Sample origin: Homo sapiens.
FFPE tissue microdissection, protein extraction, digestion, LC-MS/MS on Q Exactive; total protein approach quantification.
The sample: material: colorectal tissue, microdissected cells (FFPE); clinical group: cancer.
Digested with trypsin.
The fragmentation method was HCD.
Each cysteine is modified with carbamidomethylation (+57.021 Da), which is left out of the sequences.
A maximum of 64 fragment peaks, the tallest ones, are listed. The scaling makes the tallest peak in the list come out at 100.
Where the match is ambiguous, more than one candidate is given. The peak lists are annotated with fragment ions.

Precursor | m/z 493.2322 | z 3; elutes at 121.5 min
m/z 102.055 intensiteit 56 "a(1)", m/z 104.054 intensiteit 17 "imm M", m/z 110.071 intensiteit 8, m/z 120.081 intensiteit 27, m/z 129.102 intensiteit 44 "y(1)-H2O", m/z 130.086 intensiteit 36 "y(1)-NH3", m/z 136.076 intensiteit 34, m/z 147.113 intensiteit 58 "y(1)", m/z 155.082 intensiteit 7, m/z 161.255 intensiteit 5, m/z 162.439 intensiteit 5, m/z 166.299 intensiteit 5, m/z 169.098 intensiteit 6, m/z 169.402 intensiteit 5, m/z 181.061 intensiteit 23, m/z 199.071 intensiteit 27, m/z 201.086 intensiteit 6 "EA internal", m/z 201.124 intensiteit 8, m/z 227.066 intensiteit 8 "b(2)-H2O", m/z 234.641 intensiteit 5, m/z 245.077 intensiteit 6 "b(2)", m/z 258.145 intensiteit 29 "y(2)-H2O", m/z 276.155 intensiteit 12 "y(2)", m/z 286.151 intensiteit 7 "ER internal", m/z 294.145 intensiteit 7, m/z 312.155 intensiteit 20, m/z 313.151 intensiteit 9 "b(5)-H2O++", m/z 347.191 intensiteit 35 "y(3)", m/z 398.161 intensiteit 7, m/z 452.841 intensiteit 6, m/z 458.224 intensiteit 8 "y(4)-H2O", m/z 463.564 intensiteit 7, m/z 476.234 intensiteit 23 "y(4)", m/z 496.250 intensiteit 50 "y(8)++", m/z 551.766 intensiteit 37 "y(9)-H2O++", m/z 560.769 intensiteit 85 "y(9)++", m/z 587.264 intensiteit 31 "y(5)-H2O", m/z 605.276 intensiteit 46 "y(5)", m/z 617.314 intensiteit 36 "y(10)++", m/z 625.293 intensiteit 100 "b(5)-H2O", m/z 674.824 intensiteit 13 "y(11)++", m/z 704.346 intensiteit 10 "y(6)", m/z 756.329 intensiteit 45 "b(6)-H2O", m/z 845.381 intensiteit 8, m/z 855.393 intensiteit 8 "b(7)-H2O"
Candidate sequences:
1) EDIERMVQ[Deamidated]EAEK, 99%
Modifications: deamidation on Q8
Elemental formula: C60H100N16O25S
Calculated monoisotopic mass: 1476.6766 Da
Mass error: -1.3 ppm
Protein match: Heat shock cognate 71 kDa protein (HSPA8, P11142)
Species: Homo sapiens
Neutral mass: 1476.675 Da